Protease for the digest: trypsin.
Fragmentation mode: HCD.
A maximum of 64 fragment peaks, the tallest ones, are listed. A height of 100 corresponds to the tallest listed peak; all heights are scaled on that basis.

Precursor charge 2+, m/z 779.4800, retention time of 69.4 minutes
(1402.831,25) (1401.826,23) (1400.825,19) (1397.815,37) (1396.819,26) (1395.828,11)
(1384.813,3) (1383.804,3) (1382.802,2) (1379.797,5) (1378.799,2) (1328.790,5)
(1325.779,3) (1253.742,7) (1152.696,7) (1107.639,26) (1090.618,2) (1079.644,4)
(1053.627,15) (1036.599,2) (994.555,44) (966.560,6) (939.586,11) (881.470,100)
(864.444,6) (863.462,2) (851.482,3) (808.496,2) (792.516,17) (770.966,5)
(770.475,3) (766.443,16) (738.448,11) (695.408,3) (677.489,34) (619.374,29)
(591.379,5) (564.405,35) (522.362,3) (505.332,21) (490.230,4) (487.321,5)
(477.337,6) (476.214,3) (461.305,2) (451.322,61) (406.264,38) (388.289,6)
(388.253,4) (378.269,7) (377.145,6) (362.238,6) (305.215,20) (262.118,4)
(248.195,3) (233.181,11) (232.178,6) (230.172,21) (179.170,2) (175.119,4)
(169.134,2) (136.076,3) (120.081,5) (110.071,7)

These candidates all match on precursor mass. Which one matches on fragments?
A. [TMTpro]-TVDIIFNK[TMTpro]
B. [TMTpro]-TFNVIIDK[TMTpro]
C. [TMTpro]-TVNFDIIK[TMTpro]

Result: C, [TMTpro]-TVNFDIIK[TMTpro]. Number of matched b and y ions: 6 for A, 6 for B and 14 for C.

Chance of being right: 99%
Assigned peaks: 881.470 [b5], 451.322 [y1], 994.555 [b6], 406.264 [b1], 564.405 [y2], 677.489 [y3], 619.374 [b3], 1107.639 [b7], 505.332 [b2], 305.215 [cleaved tag], 792.516 [y4], 766.443 [b4], 1053.627 [y6], 939.586 [y5], 738.448 [a4], 378.269 [a1], 1152.696 [y7], 966.560 [a6], 477.337 [a2], 864.444 [b5-NH3], 377.145 [internal NFD], 120.081 [immonium F], 770.966 [p-NH3(2+)], 487.321 [b2-H2O], 591.379 [a3], 262.118 [internal NF], 490.230 [internal NFDI], 1079.644 [a7], 476.214 [internal VNFD], 770.475 [p-H2O(2+)], 1036.599 [y6-NH3], 1090.618 [b7-NH3], 863.462 [b5-H2O]